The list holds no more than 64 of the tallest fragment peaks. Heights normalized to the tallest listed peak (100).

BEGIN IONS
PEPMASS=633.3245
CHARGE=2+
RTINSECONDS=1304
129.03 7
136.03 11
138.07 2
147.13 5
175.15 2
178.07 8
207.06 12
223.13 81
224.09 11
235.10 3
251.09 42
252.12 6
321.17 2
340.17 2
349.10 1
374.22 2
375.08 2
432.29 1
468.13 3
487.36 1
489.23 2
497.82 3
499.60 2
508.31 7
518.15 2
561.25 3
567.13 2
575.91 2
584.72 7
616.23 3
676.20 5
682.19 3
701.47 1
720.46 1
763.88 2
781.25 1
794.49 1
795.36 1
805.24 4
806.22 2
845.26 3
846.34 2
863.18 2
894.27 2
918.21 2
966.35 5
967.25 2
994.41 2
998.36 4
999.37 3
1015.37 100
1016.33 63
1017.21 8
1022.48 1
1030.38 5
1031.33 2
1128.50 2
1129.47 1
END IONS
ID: HIPLEQMQNR, 0.99
PTMs: none | Theoretical neutral mass: 1264.6346 Da | Intensity explained: 69% | Bond coverage: 4 of 9 | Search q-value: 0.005 | Order not shown by the fragments: H1-I2, P3-L4, Q6-N9
Interpreted peaks: 175.15 -> y1, 676.20 -> y5, 805.24 -> y6, 1015.37 -> y8, 508.31 -> y8 2+, 251.09 -> b2, 136.03 -> y2-H2O 2+, 998.36 -> y8-NH3, 223.13 -> a2, 806.22 -> y6 13C, 999.37 -> y8-NH3 13C, 1016.33 -> y8 13C

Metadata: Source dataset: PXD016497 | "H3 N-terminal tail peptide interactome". The analysed material came from Xenopus laevis. Conditions of this sample: material: egg extract; extract: biotinylated H3.3 N-terminal tail peptide pull-down, streptavidin beads. The proteins were cleaved with trypsin. Spectra from Orbitrap Fusion, fragmentation method HCD. Expect fragment mass errors of up to 0.5 m/z.